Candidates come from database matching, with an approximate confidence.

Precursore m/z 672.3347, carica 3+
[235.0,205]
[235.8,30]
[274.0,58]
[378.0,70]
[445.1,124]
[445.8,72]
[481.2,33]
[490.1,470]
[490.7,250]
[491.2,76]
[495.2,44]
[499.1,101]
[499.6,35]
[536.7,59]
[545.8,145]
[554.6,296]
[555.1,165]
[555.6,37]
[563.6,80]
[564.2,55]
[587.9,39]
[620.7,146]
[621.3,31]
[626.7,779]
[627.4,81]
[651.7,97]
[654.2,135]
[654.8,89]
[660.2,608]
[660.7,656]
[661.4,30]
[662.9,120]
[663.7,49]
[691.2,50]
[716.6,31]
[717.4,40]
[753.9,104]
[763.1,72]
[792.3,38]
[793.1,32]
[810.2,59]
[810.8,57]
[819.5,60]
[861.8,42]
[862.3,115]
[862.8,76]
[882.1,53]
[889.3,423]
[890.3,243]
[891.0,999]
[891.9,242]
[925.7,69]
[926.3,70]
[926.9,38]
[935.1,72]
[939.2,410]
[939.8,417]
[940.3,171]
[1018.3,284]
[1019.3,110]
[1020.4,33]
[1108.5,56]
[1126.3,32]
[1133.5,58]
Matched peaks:
378.0,y3 +CQK
691.2,y6 +TVI
792.3,y7 +T
889.3,y8 +P
445.1,y8++
1018.3,y9 +E
1133.5,y10 +D
716.6,y13++ +PTT
891.0,y16++ +GYK
939.8,y17++ +P
626.7,y17+++
235.0,b2 +HP
499.1,b9++
1126.3,b10 +E
563.6,b10++
662.9,b12++ +PT
819.5,b15++ +TVI
935.1,b17++ +CQ
274.0,b3-H2O
490.1,b9-H2O++
1108.5,b10-H2O
554.6,b10-H2O++
753.9,b14-H2O++
654.2,b12-NH3++ or b12-H2O++
890.3,y8 iso1
1019.3,y9 iso1
Peptide: HPGYKPTTDEPTTVICQK
ID confidence: 0.99
Alternative assignments: n/a
Modified residues: none
Precursor mass error: -0.3 ppm
Cleavages seen: 10 of 17
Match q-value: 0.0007
Protein's organism: Homo sapiens
Precursor neutral mass: 2013.982 Da
Cleavage: one end was not made by the enzyme

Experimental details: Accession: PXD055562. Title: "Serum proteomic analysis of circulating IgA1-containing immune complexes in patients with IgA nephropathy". The sample material stems from Homo sapiens. Cleaved with trypsin. Tandem mass spectra were obtained on LTQ Orbitrap Velos. Fragment masses are of low resolution, good to about 0.5 m/z.